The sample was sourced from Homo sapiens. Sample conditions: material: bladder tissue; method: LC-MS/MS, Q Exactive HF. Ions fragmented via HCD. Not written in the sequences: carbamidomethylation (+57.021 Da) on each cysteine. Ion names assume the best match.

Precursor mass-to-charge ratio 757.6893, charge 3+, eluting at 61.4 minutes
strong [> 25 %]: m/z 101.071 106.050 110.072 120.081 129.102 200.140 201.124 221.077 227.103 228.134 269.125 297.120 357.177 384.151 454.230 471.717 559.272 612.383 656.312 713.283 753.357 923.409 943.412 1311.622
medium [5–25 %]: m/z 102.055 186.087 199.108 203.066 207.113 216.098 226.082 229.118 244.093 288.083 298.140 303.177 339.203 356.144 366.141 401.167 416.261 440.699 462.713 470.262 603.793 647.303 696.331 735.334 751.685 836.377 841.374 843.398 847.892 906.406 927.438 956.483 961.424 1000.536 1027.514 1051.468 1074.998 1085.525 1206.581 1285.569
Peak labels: {"y1+ +S": 106.050, "y2+ +D": 221.077, "y6+": 559.272, "y7+ +H": 696.331, "y8+ +F": 843.398, "y9+ +L": 956.483, "y10+ +E": 1085.525, "y12+ +PE": 1311.622, "y12++": 656.312, "b2+ +QG": 186.087, "y2-H2O+": 203.066, "y12-H2O++": 647.303, "y17-NH3++": 927.438, "b3-NH3+": 226.082, "b4-NH3+": 297.120, "b5-NH3+": 384.151, "b8-H2O+": 713.283, "b9-H2O+": 841.374, "b10-NH3+": 943.412, "b10-H2O++": 471.717, "b16-H2O++": 847.892, "b21-NH3++": 1074.998, "a1+": 101.071, "precursor-H2O+++": 751.685, "internal TP": 199.108, "internal SQ": 216.098, "internal PE": 227.103, "internal GAD": 244.093, "internal PLGA": 339.203, "internal PEE": 356.144, "internal LGAD": 357.177, "internal PLGAD": 454.230, "internal PEELFH": 753.357, "imm E": 102.055, "imm H": 110.072, "imm F": 120.081}
ID: QGGASQSDKTPEELFHPLGADS [strong]
Molecular formula: C96H147N27O37 | Cleavages seen: 9 of 21 | From protein: Solute carrier family 2, facilitated glucose transporter member 1 (SLC2A1, P11166) | Protein positions: 469-490 | Taxon: Homo sapiens | Stretches of unproven order: Q1-G2, G3-T10, P11-E12, P17-A20